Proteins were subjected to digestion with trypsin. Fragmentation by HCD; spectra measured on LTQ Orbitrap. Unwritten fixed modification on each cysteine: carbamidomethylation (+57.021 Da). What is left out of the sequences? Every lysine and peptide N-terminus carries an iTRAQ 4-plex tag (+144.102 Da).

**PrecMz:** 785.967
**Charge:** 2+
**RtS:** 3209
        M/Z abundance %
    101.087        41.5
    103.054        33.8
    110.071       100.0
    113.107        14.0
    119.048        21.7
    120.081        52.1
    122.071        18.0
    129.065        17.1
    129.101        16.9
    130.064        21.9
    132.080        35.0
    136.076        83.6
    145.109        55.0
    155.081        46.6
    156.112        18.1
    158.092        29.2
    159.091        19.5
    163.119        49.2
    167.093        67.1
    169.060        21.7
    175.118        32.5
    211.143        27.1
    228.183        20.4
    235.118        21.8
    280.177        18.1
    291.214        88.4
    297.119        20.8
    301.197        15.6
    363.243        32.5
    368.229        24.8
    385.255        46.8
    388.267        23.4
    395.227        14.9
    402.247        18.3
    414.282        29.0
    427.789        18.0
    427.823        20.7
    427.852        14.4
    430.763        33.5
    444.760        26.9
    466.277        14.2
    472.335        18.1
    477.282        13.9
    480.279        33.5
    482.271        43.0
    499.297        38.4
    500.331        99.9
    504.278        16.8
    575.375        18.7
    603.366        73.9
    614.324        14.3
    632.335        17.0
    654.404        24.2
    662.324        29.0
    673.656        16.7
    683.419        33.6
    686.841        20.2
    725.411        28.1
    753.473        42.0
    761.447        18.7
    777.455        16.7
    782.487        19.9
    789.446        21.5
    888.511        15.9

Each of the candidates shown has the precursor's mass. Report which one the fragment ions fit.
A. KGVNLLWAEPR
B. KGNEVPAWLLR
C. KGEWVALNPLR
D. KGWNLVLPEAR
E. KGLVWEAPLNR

C, sequence KGEWVALNPLR. b and y ions that find a matching peak: 1 for A, 1 for B, 10 for C, 1 for D and 3 for E.

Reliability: 0.99
Marked peaks: b3 = 603.37; intact tag = 145.11; y3 = 385.26; y4-17 = 482.27; y4 = 499.30; y6 = 683.42; b6^2 = 480.28; y1 = 175.12; y1-17 = 158.09; b5^2 = 444.76; y3-17 = 368.23; b4 = 789.45; y7 = 782.49; W immonium = 159.09; a3 = 575.38; a4 = 761.45; precursor-17^2 = 777.46; b5 = 888.51